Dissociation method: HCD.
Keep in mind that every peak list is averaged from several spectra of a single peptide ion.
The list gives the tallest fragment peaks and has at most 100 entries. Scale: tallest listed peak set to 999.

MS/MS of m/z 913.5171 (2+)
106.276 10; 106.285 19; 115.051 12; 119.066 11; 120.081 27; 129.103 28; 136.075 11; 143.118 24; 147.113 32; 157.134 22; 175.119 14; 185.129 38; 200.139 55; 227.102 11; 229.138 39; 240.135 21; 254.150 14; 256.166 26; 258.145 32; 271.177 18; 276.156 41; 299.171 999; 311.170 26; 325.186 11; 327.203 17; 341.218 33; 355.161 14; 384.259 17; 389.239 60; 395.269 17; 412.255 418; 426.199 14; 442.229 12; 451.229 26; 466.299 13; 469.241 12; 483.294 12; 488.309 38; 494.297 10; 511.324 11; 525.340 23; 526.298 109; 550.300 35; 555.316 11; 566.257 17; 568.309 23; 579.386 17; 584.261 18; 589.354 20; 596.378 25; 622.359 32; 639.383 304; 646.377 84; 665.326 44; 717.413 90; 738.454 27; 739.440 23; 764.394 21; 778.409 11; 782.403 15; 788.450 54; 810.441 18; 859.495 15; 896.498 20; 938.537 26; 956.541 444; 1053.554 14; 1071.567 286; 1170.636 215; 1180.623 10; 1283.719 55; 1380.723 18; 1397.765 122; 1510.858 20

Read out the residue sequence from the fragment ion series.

The precursor has m/z 913.5171 and charge 2+, which gives a neutral mass of 1825.020 Da.

y fragments, read from the C-terminus, starting with one water and one proton (19.018):
y1 147.113: +128.095 = K
y2 276.156: +129.043 = E
y3 389.239: +113.083 = L/I
y4 488.309: +99.070 = V
y5 589.354: +101.045 = T
y6 646.377: +57.023 = G
y7 717.413: +71.036 = A
y8 788.450: +71.037 = A
y9 859.495: +71.045 = A
y10 956.541: +97.046 = P
y11 1071.567: +115.026 = D
y12 1170.636: +99.069 = V
y13 1283.719: +113.083 = L/I
y14 1397.765: +114.046 = N
y15 1510.858: +113.093 = L/I
Gap between the last y ion and the whole peptide (MH+): 315.17 = a gap, not read here

What the steps support is [gap 315.17]LNLVDPAAAGTVLEK; they leave the rest open. L is written for L/I.

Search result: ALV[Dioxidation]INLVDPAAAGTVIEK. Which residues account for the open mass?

- ALV[Dioxidation]: calculated 315.179, observed 315.17
Peptide mass: 1825.020 Da (calculated).

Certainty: 99%
Assigned peaks: 129.103 y1-H2O, 147.113 y1, 157.134 a2, 185.129 b2, 240.135 internal PAA, 258.145 y2-H2O, 276.156 y2, 311.170 internal PAAA, 327.203 internal NLV, 341.218 internal INL, 355.161 internal DPAA, 389.239 y3, 442.229 internal NLVD, 469.241 internal PAAAGT, 488.309 y4, 589.354 y5, 646.377 y6, 717.413 y7, 788.450 y8, 859.495 y9, 938.537 y10-H2O, 956.541 y10, 1053.554 y11-H2O, 1071.567 y11, 1170.636 y12, 1283.719 y13, 1397.765 y14, 1510.858 y15